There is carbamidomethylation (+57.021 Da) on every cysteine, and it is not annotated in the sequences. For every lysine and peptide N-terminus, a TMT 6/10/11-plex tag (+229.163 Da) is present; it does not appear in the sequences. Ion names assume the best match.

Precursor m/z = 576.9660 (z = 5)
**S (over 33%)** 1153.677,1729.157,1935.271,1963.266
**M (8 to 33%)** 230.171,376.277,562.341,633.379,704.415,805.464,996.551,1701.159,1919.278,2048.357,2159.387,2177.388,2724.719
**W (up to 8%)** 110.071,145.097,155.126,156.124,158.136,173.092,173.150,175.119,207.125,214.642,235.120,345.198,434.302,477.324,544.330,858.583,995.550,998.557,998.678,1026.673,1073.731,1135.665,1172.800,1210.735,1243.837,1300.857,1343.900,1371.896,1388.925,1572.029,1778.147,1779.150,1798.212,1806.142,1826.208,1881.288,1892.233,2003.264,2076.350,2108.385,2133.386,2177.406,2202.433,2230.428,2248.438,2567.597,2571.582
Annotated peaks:
  376.277 y1+ +K
  562.341 y3+ +EG
  633.379 y4+ +A
  704.415 y5+ +A
  805.464 y6+ +T
  1073.731 b3+ +KKE
  1172.800 b4+ +V
  1243.837 b5+ +A
  1300.857 b6+ +G
  1371.896 b7+ +A
  1729.157 b8+ +K
  1826.208 b9+ +P
  1963.266 b10+ +H
  2076.350 b11+ +I
  2177.388 b12+ +T
  2248.438 b13+ +A
  544.330 y3-H2O+
  2159.387 b12-H2O+
  2230.428 b13-H2O+
  1343.900 a7+
  1701.159 a8+
  1798.212 a9+
  1935.271 a10+
  2048.357 a11+
  145.097 internal TA-CO
  173.092 internal TA
  207.125 internal PH-CO
  235.120 internal PH
  110.071 imm. H
  230.171 whole tag
Peptide: KKEVAGAKPHITAAEGK 99%
Formula: C116[13C]20H231N28[15N]5O33
Precursor error: +0.0 ppm
Explained intensity: 66%
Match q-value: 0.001
Precursor neutral mass: 2879.794 Da

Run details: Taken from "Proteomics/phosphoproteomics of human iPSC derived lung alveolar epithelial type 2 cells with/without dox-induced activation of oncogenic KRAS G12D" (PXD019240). The sample was obtained from Homo sapiens. Sample conditions: strain: iPSC line with NKX2-1 GFP and SFTPC tdTomato reporters; material: iPSC-derived alveolar epithelial type 2 cells; genotype: doxycycline-inducible KRAS G12D in AAVS1; extract: whole proteome; tmt mix: doxycycline vs vehicle. Protease: trypsin. The mass spectrometer was Q Exactive HF-X. Where isotope peaks gave a fragment's charge, it was converted to its singly charged m/z.